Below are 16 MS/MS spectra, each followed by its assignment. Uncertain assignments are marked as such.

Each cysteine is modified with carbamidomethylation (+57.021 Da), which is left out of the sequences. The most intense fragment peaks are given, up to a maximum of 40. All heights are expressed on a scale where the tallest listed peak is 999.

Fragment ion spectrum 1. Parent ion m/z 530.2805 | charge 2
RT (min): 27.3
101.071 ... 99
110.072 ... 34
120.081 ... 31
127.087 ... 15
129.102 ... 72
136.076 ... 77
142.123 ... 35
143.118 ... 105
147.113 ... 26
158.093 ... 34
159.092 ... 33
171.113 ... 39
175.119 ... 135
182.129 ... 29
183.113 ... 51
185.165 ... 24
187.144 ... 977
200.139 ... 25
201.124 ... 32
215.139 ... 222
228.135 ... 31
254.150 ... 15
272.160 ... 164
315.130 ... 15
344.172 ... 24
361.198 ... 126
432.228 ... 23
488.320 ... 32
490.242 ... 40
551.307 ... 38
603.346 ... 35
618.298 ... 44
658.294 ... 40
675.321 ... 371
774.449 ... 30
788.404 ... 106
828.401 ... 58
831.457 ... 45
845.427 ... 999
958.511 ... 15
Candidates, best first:
* TLGLGQEWR, firm
Marked peaks:
101.071 ... 99 (immonium Q)
110.072 ... 34 (unassigned)
120.081 ... 31 (unassigned)
127.087 ... 15 (unassigned)
129.102 ... 72 (unassigned)
136.076 ... 77 (unassigned)
142.123 ... 35 (unassigned)
143.118 ... 105 (internal-LG-CO)
147.113 ... 26 (unassigned)
158.093 ... 34 (y1-NH3)
159.092 ... 33 (immonium W)
171.113 ... 39 (internal-LG)
175.119 ... 135 (y1)
182.129 ... 29 (unassigned)
183.113 ... 51 (unassigned)
185.165 ... 24 (unassigned)
187.144 ... 977 (a2)
200.139 ... 25 (unassigned)
201.124 ... 32 (unassigned)
215.139 ... 222 (b2)
228.135 ... 31 (internal-GLG)
254.150 ... 15 (b3-H2O)
272.160 ... 164 (b3)
315.130 ... 15 (internal-GQE)
344.172 ... 24 (y2-NH3)
361.198 ... 126 (y2)
432.228 ... 23 (unassigned)
488.320 ... 32 (unassigned)
490.242 ... 40 (y3)
551.307 ... 38 (unassigned)
603.346 ... 35 (unassigned)
618.298 ... 44 (y4)
658.294 ... 40 (y5-NH3)
675.321 ... 371 (y5)
774.449 ... 30 (unassigned)
788.404 ... 106 (y6)
828.401 ... 58 (y7-NH3)
831.457 ... 45 (unassigned)
845.427 ... 999 (y7)
958.511 ... 15 (y8)

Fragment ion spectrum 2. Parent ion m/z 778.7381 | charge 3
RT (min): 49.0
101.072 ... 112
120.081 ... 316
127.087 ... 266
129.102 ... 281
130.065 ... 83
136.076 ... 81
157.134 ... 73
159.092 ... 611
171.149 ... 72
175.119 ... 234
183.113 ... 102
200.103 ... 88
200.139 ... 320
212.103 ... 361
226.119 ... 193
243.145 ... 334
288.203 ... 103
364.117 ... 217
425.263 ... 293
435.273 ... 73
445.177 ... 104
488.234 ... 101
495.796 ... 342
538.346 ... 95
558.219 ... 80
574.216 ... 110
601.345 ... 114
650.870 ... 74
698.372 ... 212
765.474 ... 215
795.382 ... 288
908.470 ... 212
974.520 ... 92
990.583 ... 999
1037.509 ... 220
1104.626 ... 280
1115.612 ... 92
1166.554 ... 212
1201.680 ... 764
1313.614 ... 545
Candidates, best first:
* QVSM(ox)EVISGWPNPQNLLHIR, good
Marked peaks:
101.072 ... 112 (a1)
120.081 ... 316 (unassigned)
127.087 ... 266 (unassigned)
129.102 ... 281 (unassigned)
130.065 ... 83 (unassigned)
136.076 ... 81 (unassigned)
157.134 ... 73 (unassigned)
159.092 ... 611 (immonium W)
171.149 ... 72 (unassigned)
175.119 ... 234 (y1)
183.113 ... 102 (unassigned)
200.103 ... 88 (unassigned)
200.139 ... 320 (a2)
212.103 ... 361 (internal-PN)
226.119 ... 193 (internal-PQ)
243.145 ... 334 (unassigned)
288.203 ... 103 (y2)
364.117 ... 217 (internal-SM(ox)E)
425.263 ... 293 (y3)
435.273 ... 73 (unassigned)
445.177 ... 104 (b4-NH3)
488.234 ... 101 (unassigned)
495.796 ... 342 (y8++)
538.346 ... 95 (y4)
558.219 ... 80 (unassigned)
574.216 ... 110 (b5-NH3)
601.345 ... 114 (y10++)
650.870 ... 74 (unassigned)
698.372 ... 212 (unassigned)
765.474 ... 215 (y6)
795.382 ... 288 (unassigned)
908.470 ... 212 (unassigned)
974.520 ... 92 (unassigned)
990.583 ... 999 (y8)
1037.509 ... 220 (unassigned)
1104.626 ... 280 (y9)
1115.612 ... 92 (unassigned)
1166.554 ... 212 (unassigned)
1201.680 ... 764 (y10)
1313.614 ... 545 (unassigned)

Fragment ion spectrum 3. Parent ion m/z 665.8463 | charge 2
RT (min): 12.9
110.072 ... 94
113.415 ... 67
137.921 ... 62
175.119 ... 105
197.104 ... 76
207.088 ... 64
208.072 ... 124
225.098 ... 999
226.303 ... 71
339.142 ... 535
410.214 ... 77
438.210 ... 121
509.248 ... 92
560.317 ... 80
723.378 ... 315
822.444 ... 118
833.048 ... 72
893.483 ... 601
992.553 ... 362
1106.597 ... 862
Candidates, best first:
* SHNVAVYSIQGR, firm
Marked peaks:
110.072 ... 94 (immonium H)
113.415 ... 67 (unassigned)
137.921 ... 62 (unassigned)
175.119 ... 105 (y1)
197.104 ... 76 (a2)
207.088 ... 64 (b2-H2O)
208.072 ... 124 (unassigned)
225.098 ... 999 (b2)
226.303 ... 71 (unassigned)
339.142 ... 535 (b3)
410.214 ... 77 (a4)
438.210 ... 121 (b4)
509.248 ... 92 (b5)
560.317 ... 80 (y5)
723.378 ... 315 (y6)
822.444 ... 118 (y7)
833.048 ... 72 (unassigned)
893.483 ... 601 (y8)
992.553 ... 362 (y9)
1106.597 ... 862 (y10)

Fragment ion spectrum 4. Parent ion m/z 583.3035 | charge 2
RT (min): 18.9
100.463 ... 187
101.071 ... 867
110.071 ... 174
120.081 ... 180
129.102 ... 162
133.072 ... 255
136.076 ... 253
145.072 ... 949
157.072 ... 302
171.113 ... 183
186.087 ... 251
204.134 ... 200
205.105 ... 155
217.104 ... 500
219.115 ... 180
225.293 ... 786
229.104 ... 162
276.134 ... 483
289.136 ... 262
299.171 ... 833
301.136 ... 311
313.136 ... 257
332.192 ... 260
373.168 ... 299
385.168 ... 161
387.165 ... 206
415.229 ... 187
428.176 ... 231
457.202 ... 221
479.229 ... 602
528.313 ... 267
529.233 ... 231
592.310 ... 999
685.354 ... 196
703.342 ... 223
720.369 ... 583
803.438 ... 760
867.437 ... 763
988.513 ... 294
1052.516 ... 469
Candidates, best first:
* IGQFQLM(ox)QGK, firm
Marked peaks:
100.463 ... 187 (unassigned)
101.071 ... 867 (immonium Q)
110.071 ... 174 (unassigned)
120.081 ... 180 (immonium F)
129.102 ... 162 (y1-H2O)
133.072 ... 255 (unassigned)
136.076 ... 253 (unassigned)
145.072 ... 949 (unassigned)
157.072 ... 302 (unassigned)
171.113 ... 183 (b2)
186.087 ... 251 (unassigned)
204.134 ... 200 (y2)
205.105 ... 155 (unassigned)
217.104 ... 500 (unassigned)
219.115 ... 180 (unassigned)
225.293 ... 786 (unassigned)
229.104 ... 162 (unassigned)
276.134 ... 483 (unassigned)
289.136 ... 262 (unassigned)
299.171 ... 833 (b3)
301.136 ... 311 (unassigned)
313.136 ... 257 (unassigned)
332.192 ... 260 (y3)
373.168 ... 299 (unassigned)
385.168 ... 161 (unassigned)
387.165 ... 206 (unassigned)
415.229 ... 187 (y4-CH4SO)
428.176 ... 231 (unassigned)
457.202 ... 221 (unassigned)
479.229 ... 602 (y4)
528.313 ... 267 (y5-CH4SO)
529.233 ... 231 (unassigned)
592.310 ... 999 (y5)
685.354 ... 196 (unassigned)
703.342 ... 223 (y6-NH3)
720.369 ... 583 (y6)
803.438 ... 760 (y7-CH4SO)
867.437 ... 763 (y7)
988.513 ... 294 (y9-CH4SO)
1052.516 ... 469 (y9)

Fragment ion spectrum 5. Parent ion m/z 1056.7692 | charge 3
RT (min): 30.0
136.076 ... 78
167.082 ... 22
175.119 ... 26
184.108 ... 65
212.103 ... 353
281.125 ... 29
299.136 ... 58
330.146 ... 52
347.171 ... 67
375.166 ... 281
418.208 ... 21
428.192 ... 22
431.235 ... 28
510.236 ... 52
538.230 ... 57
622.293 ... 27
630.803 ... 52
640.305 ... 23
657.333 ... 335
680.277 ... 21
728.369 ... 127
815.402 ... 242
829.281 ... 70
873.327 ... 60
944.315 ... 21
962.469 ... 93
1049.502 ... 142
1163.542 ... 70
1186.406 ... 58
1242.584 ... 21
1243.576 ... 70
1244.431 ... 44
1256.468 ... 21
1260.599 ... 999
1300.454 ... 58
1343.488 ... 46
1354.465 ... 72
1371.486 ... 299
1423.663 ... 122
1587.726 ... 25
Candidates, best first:
* DGPMCMHDNQGGAPNYYPNSFSAPEQQR, firm
Marked peaks:
136.076 ... 78 (immonium Y)
167.082 ... 22 (unassigned)
175.119 ... 26 (y1)
184.108 ... 65 (internal-PN-CO)
212.103 ... 353 (internal-PN)
281.125 ... 29 (internal-PNS-H2O)
299.136 ... 58 (internal-PNS)
330.146 ... 52 (unassigned)
347.171 ... 67 (unassigned)
375.166 ... 281 (internal-PNY)
418.208 ... 21 (unassigned)
428.192 ... 22 (unassigned)
431.235 ... 28 (y3)
510.236 ... 52 (unassigned)
538.230 ... 57 (internal-PNYY)
622.293 ... 27 (y11-NH3++)
630.803 ... 52 (y11++)
640.305 ... 23 (y5-NH3)
657.333 ... 335 (y5)
680.277 ... 21 (unassigned)
728.369 ... 127 (y6)
815.402 ... 242 (y7)
829.281 ... 70 (b7)
873.327 ... 60 (b16++)
944.315 ... 21 (b8)
962.469 ... 93 (y8)
1049.502 ... 142 (y9)
1163.542 ... 70 (y10)
1186.406 ... 58 (b10)
1242.584 ... 21 (y11-H2O)
1243.576 ... 70 (y11-NH3)
1244.431 ... 44 (unassigned)
1256.468 ... 21 (unassigned)
1260.599 ... 999 (y11)
1300.454 ... 58 (b12)
1343.488 ... 46 (a13)
1354.465 ... 72 (b13-NH3)
1371.486 ... 299 (b13)
1423.663 ... 122 (y12)
1587.726 ... 25 (unassigned)

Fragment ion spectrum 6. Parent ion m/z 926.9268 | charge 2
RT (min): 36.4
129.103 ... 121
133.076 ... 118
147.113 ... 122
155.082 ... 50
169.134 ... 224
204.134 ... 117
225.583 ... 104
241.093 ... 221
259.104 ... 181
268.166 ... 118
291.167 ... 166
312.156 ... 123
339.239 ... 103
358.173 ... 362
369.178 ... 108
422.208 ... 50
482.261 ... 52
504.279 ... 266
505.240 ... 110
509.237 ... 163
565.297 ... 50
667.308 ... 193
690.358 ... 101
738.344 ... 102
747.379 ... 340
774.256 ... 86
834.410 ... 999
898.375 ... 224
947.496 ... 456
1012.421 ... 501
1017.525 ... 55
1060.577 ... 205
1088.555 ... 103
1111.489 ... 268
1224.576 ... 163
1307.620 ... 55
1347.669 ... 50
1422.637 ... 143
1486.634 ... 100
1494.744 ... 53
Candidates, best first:
* LGPVDM(ox)LVNCAGTSMSGK, good
Marked peaks:
129.103 ... 121 (y1-H2O)
133.076 ... 118 (unassigned)
147.113 ... 122 (y1)
155.082 ... 50 (unassigned)
169.134 ... 224 (unassigned)
204.134 ... 117 (y2)
225.583 ... 104 (unassigned)
241.093 ... 221 (unassigned)
259.104 ... 181 (unassigned)
268.166 ... 118 (b3)
291.167 ... 166 (y3)
312.156 ... 123 (internal-PVD)
339.239 ... 103 (unassigned)
358.173 ... 362 (unassigned)
369.178 ... 108 (internal-GPVD)
422.208 ... 50 (y4)
482.261 ... 52 (b5)
504.279 ... 266 (unassigned)
505.240 ... 110 (unassigned)
509.237 ... 163 (y5)
565.297 ... 50 (b6-CH4SO)
667.308 ... 193 (y7)
690.358 ... 101 (unassigned)
738.344 ... 102 (y8)
747.379 ... 340 (unassigned)
774.256 ... 86 (unassigned)
834.410 ... 999 (unassigned)
898.375 ... 224 (y9)
947.496 ... 456 (unassigned)
1012.421 ... 501 (y10)
1017.525 ... 55 (unassigned)
1060.577 ... 205 (unassigned)
1088.555 ... 103 (unassigned)
1111.489 ... 268 (y11)
1224.576 ... 163 (y12)
1307.620 ... 55 (unassigned)
1347.669 ... 50 (unassigned)
1422.637 ... 143 (y14-CH4SO)
1486.634 ... 100 (y14)
1494.744 ... 53 (unassigned)

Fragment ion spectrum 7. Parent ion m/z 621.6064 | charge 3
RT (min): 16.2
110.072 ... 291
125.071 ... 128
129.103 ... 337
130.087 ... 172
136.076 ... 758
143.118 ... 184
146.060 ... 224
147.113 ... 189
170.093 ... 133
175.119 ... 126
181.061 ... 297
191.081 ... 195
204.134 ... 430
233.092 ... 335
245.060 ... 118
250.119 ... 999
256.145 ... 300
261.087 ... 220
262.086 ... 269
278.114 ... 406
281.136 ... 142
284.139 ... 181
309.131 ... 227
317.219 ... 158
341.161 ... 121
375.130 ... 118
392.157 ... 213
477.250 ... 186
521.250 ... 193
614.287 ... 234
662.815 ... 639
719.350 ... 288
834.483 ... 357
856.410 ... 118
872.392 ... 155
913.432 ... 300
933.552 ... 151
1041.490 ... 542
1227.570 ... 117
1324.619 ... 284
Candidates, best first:
* NYNM(ox)PWGAGHNQCLGK, firm
Marked peaks:
110.072 ... 291 (immonium H)
125.071 ... 128 (unassigned)
129.103 ... 337 (y1-H2O)
130.087 ... 172 (y1-NH3)
136.076 ... 758 (immonium Y)
143.118 ... 184 (unassigned)
146.060 ... 224 (unassigned)
147.113 ... 189 (y1)
170.093 ... 133 (unassigned)
175.119 ... 126 (unassigned)
181.061 ... 297 (unassigned)
191.081 ... 195 (unassigned)
204.134 ... 430 (y2)
233.092 ... 335 (unassigned)
245.060 ... 118 (unassigned)
250.119 ... 999 (a2)
256.145 ... 300 (internal-PW-CO)
261.087 ... 220 (b2-NH3)
262.086 ... 269 (internal-NM(ox))
278.114 ... 406 (b2)
281.136 ... 142 (unassigned)
284.139 ... 181 (internal-PW)
309.131 ... 227 (internal-GHN)
317.219 ... 158 (y3)
341.161 ... 121 (internal-PWG)
375.130 ... 118 (b3-NH3)
392.157 ... 213 (b3)
477.250 ... 186 (y4)
521.250 ... 193 (y10++)
614.287 ... 234 (y11++)
662.815 ... 639 (y12++)
719.350 ... 288 (y6)
834.483 ... 357 (unassigned)
856.410 ... 118 (y7)
872.392 ... 155 (unassigned)
913.432 ... 300 (y8)
933.552 ... 151 (unassigned)
1041.490 ... 542 (y10)
1227.570 ... 117 (y11)
1324.619 ... 284 (y12)

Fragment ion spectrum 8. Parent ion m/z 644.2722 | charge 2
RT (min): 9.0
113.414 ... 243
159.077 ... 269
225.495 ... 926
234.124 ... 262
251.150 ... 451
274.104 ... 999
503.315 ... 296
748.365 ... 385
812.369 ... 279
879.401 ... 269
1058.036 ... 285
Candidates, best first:
* TGDAMGM(ox)NM(ox)ISK, good
Marked peaks:
113.414 ... 243 (unassigned)
159.077 ... 269 (b2)
225.495 ... 926 (unassigned)
234.124 ... 262 (unassigned)
251.150 ... 451 (unassigned)
274.104 ... 999 (b3)
503.315 ... 296 (unassigned)
748.365 ... 385 (y7-CH4SO)
812.369 ... 279 (y7)
879.401 ... 269 (y8-CH4SO)
1058.036 ... 285 (unassigned)

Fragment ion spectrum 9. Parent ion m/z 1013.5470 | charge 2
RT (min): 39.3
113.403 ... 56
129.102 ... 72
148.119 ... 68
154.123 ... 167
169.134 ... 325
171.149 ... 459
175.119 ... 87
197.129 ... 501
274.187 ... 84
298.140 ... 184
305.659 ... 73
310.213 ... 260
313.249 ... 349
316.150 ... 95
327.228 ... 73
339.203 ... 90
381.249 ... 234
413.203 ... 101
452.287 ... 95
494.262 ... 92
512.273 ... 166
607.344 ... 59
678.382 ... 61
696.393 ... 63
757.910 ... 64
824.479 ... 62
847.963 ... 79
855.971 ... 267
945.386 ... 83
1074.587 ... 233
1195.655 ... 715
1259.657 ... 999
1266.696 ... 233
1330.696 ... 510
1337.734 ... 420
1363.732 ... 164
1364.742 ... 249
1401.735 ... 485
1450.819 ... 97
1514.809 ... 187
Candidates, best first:
* DSLPVIAAPSM(ox)WTRPQIK, good
Marked peaks:
113.403 ... 56 (unassigned)
129.102 ... 72 (y1-H2O)
148.119 ... 68 (unassigned)
154.123 ... 167 (unassigned)
169.134 ... 325 (unassigned)
171.149 ... 459 (unassigned)
175.119 ... 87 (unassigned)
197.129 ... 501 (unassigned)
274.187 ... 84 (unassigned)
298.140 ... 184 (b3-H2O)
305.659 ... 73 (unassigned)
310.213 ... 260 (internal-LPV)
313.249 ... 349 (unassigned)
316.150 ... 95 (b3)
327.228 ... 73 (unassigned)
339.203 ... 90 (internal-PQI)
381.249 ... 234 (internal-PVIA)
413.203 ... 101 (b4)
452.287 ... 95 (internal-PVIAA)
494.262 ... 92 (b5-H2O)
512.273 ... 166 (b5)
607.344 ... 59 (b6-H2O)
678.382 ... 61 (b7-H2O)
696.393 ... 63 (b7)
757.910 ... 64 (y13++)
824.479 ... 62 (unassigned)
847.963 ... 79 (unassigned)
855.971 ... 267 (y15++)
945.386 ... 83 (unassigned)
1074.587 ... 233 (unassigned)
1195.655 ... 715 (y10-CH4SO)
1259.657 ... 999 (y10)
1266.696 ... 233 (y11-CH4SO)
1330.696 ... 510 (y11)
1337.734 ... 420 (y12-CH4SO)
1363.732 ... 164 (unassigned)
1364.742 ... 249 (unassigned)
1401.735 ... 485 (y12)
1450.819 ... 97 (y13-CH4SO)
1514.809 ... 187 (y13)

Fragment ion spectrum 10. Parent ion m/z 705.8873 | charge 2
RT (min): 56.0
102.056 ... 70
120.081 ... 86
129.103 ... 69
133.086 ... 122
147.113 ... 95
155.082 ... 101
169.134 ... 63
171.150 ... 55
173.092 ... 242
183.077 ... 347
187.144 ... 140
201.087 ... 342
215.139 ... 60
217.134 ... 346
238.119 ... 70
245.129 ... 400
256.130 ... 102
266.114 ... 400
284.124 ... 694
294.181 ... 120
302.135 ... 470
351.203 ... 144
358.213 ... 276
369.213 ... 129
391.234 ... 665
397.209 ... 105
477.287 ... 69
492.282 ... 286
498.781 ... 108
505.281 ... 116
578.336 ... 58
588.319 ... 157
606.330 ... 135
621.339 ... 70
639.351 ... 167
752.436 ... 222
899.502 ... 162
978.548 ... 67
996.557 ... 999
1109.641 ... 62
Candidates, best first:
* EATLPFLFTPFK, firm
Marked peaks:
102.056 ... 70 (a1)
120.081 ... 86 (immonium F)
129.103 ... 69 (y1-H2O)
133.086 ... 122 (unassigned)
147.113 ... 95 (y1)
155.082 ... 101 (unassigned)
169.134 ... 63 (unassigned)
171.150 ... 55 (unassigned)
173.092 ... 242 (a2)
183.077 ... 347 (b2-H2O)
187.144 ... 140 (internal-TL-CO)
201.087 ... 342 (b2)
215.139 ... 60 (internal-TL)
217.134 ... 346 (internal-PF-CO)
238.119 ... 70 (unassigned)
245.129 ... 400 (internal-PF)
256.130 ... 102 (unassigned)
266.114 ... 400 (unassigned)
284.124 ... 694 (b3-H2O)
294.181 ... 120 (y2)
302.135 ... 470 (b3)
351.203 ... 144 (unassigned)
358.213 ... 276 (internal-LPF)
369.213 ... 129 (unassigned)
391.234 ... 665 (y3)
397.209 ... 105 (b4-H2O)
477.287 ... 69 (unassigned)
492.282 ... 286 (y4)
498.781 ... 108 (y8++)
505.281 ... 116 (internal-PFLF)
578.336 ... 58 (unassigned)
588.319 ... 157 (unassigned)
606.330 ... 135 (internal-PFLFT)
621.339 ... 70 (y5-H2O)
639.351 ... 167 (y5)
752.436 ... 222 (y6)
899.502 ... 162 (y7)
978.548 ... 67 (y8-H2O)
996.557 ... 999 (y8)
1109.641 ... 62 (y9)

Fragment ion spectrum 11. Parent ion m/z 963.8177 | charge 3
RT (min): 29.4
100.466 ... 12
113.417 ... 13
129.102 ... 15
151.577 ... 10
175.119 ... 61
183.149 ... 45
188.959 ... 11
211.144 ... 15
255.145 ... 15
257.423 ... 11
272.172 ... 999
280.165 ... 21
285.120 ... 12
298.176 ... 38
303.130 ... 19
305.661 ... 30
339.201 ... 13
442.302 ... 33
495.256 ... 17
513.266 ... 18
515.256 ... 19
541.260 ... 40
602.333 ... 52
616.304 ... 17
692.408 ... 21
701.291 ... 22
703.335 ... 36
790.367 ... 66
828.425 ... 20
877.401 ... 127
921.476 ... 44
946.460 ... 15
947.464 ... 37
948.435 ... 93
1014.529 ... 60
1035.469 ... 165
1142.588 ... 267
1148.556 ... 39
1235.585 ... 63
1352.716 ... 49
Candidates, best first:
* KLTVCPESVQPLSSQSLSASSSTGADPR, firm
Marked peaks:
100.466 ... 12 (unassigned)
113.417 ... 13 (unassigned)
129.102 ... 15 (unassigned)
151.577 ... 10 (unassigned)
175.119 ... 61 (y1)
183.149 ... 45 (internal-PL-CO)
188.959 ... 11 (unassigned)
211.144 ... 15 (internal-PL)
255.145 ... 15 (y2-NH3)
257.423 ... 11 (unassigned)
272.172 ... 999 (y2)
280.165 ... 21 (internal-PLS-H2O)
285.120 ... 12 (internal-SSQ-H2O)
298.176 ... 38 (internal-PLS)
303.130 ... 19 (internal-SSQ)
305.661 ... 30 (unassigned)
339.201 ... 13 (internal-QPL)
442.302 ... 33 (b4)
495.256 ... 17 (unassigned)
513.266 ... 18 (internal-PLSSQ)
515.256 ... 19 (y5)
541.260 ... 40 (internal-PESVQ)
602.333 ... 52 (b5)
616.304 ... 17 (y6)
692.408 ... 21 (unassigned)
701.291 ... 22 (unassigned)
703.335 ... 36 (y7)
790.367 ... 66 (y8)
828.425 ... 20 (b7)
877.401 ... 127 (y9)
921.476 ... 44 (unassigned)
946.460 ... 15 (unassigned)
947.464 ... 37 (unassigned)
948.435 ... 93 (y10)
1014.529 ... 60 (b9)
1035.469 ... 165 (y11)
1142.588 ... 267 (b10)
1148.556 ... 39 (y12)
1235.585 ... 63 (y13)
1352.716 ... 49 (b12)

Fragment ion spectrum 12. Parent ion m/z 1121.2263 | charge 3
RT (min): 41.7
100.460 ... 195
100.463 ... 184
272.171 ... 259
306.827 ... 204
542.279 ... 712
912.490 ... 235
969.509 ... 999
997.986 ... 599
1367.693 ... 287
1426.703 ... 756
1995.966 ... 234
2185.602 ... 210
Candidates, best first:
* (ac)-AASKPIEAAMAAAAAPGSGNGVGGGGGTAGPGSGAGTLPR, tentative
Marked peaks:
100.460 ... 195 (unassigned)
100.463 ... 184 (unassigned)
272.171 ... 259 (y2)
306.827 ... 204 (unassigned)
542.279 ... 712 (b11++)
912.490 ... 235 (y10)
969.509 ... 999 (y11)
997.986 ... 599 (y25++)
1367.693 ... 287 (b15)
1426.703 ... 756 (y18)
1995.966 ... 234 (unassigned)
2185.602 ... 210 (unassigned)

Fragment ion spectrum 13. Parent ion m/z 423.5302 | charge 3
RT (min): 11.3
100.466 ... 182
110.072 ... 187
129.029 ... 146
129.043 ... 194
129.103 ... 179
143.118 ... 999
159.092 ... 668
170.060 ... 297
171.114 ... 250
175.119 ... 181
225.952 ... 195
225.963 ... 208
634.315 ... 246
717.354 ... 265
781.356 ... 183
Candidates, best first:
* AVWMM(ox)DSEKR, good
* AVWM(ox)MDSEKR, speculative
Marked peaks (top candidate):
100.466 ... 182 (unassigned)
110.072 ... 187 (unassigned)
129.029 ... 146 (unassigned)
129.043 ... 194 (unassigned)
129.103 ... 179 (unassigned)
143.118 ... 999 (a2)
159.092 ... 668 (immonium W)
170.060 ... 297 (unassigned)
171.114 ... 250 (b2)
175.119 ... 181 (y1)
225.952 ... 195 (unassigned)
225.963 ... 208 (unassigned)
634.315 ... 246 (y5)
717.354 ... 265 (y6-CH4SO)
781.356 ... 183 (y6)

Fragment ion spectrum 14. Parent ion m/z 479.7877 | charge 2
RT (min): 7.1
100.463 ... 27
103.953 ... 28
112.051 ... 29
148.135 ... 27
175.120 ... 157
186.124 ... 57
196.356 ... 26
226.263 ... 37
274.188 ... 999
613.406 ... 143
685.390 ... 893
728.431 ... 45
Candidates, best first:
* GKTLGDLVR, fair
Marked peaks:
100.463 ... 27 (unassigned)
103.953 ... 28 (unassigned)
112.051 ... 29 (unassigned)
148.135 ... 27 (unassigned)
175.120 ... 157 (y1)
186.124 ... 57 (b2)
196.356 ... 26 (unassigned)
226.263 ... 37 (unassigned)
274.188 ... 999 (y2)
613.406 ... 143 (unassigned)
685.390 ... 893 (b7)
728.431 ... 45 (unassigned)

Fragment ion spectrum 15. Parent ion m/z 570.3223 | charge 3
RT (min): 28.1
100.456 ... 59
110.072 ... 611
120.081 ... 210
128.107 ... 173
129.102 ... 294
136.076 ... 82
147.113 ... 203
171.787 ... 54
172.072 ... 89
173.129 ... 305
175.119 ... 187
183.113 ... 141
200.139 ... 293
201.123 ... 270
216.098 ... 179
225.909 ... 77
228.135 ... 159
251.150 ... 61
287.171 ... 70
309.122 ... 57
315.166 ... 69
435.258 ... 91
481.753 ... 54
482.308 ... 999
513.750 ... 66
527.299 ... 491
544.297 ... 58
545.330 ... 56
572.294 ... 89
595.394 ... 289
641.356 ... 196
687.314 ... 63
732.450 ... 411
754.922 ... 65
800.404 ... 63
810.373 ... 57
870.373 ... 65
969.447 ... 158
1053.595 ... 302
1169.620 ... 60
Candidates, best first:
* VTNILDPSHHIPPLR, firm
Marked peaks:
100.456 ... 59 (unassigned)
110.072 ... 611 (immonium H)
120.081 ... 210 (unassigned)
128.107 ... 173 (unassigned)
129.102 ... 294 (unassigned)
136.076 ... 82 (unassigned)
147.113 ... 203 (unassigned)
171.787 ... 54 (unassigned)
172.072 ... 89 (unassigned)
173.129 ... 305 (a2)
175.119 ... 187 (y1)
183.113 ... 141 (b2-H2O)
200.139 ... 293 (internal-NI-CO)
201.123 ... 270 (b2)
216.098 ... 179 (internal-TN)
225.909 ... 77 (unassigned)
228.135 ... 159 (internal-NI)
251.150 ... 61 (internal-HI)
287.171 ... 70 (a3)
309.122 ... 57 (unassigned)
315.166 ... 69 (b3)
435.258 ... 91 (y7++)
481.753 ... 54 (unassigned)
482.308 ... 999 (y4)
513.750 ... 66 (unassigned)
527.299 ... 491 (y9++)
544.297 ... 58 (unassigned)
545.330 ... 56 (unassigned)
572.294 ... 89 (internal-PSHHI)
595.394 ... 289 (y5)
641.356 ... 196 (y11++)
687.314 ... 63 (unassigned)
732.450 ... 411 (y6)
754.922 ... 65 (y13++)
800.404 ... 63 (unassigned)
810.373 ... 57 (unassigned)
870.373 ... 65 (unassigned)
969.447 ... 158 (unassigned)
1053.595 ... 302 (y9)
1169.620 ... 60 (unassigned)

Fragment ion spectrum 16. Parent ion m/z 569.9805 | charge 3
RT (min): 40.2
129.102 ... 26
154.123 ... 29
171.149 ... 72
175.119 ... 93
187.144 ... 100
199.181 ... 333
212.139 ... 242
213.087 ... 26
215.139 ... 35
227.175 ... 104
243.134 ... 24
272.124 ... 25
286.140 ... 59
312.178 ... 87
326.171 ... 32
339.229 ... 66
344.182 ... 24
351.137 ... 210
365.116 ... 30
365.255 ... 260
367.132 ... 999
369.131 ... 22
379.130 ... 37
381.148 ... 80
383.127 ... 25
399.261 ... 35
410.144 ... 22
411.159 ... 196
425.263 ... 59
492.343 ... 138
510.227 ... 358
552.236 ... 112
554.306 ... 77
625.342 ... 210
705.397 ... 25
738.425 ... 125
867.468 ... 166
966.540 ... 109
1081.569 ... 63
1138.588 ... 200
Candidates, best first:
* LLETLGDVEIAELHR, firm
Marked peaks:
129.102 ... 26 (unassigned)
154.123 ... 29 (unassigned)
171.149 ... 72 (unassigned)
175.119 ... 93 (y1)
187.144 ... 100 (unassigned)
199.181 ... 333 (a2)
212.139 ... 242 (unassigned)
213.087 ... 26 (unassigned)
215.139 ... 35 (unassigned)
227.175 ... 104 (b2)
243.134 ... 24 (unassigned)
272.124 ... 25 (internal-GDV)
286.140 ... 59 (internal-LGD)
312.178 ... 87 (y2)
326.171 ... 32 (internal-LET-H2O)
339.229 ... 66 (unassigned)
344.182 ... 24 (internal-LET)
351.137 ... 210 (unassigned)
365.116 ... 30 (unassigned)
365.255 ... 260 (unassigned)
367.132 ... 999 (unassigned)
369.131 ... 22 (unassigned)
379.130 ... 37 (unassigned)
381.148 ... 80 (unassigned)
383.127 ... 25 (unassigned)
399.261 ... 35 (unassigned)
410.144 ... 22 (unassigned)
411.159 ... 196 (unassigned)
425.263 ... 59 (y3)
492.343 ... 138 (unassigned)
510.227 ... 358 (unassigned)
552.236 ... 112 (unassigned)
554.306 ... 77 (y4)
625.342 ... 210 (y5)
705.397 ... 25 (unassigned)
738.425 ... 125 (y6)
867.468 ... 166 (y7)
966.540 ... 109 (y8)
1081.569 ... 63 (y9)
1138.588 ... 200 (y10)

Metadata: Sample from Mus musculus. Proteolytic enzyme: trypsin. Frag. method: HCD.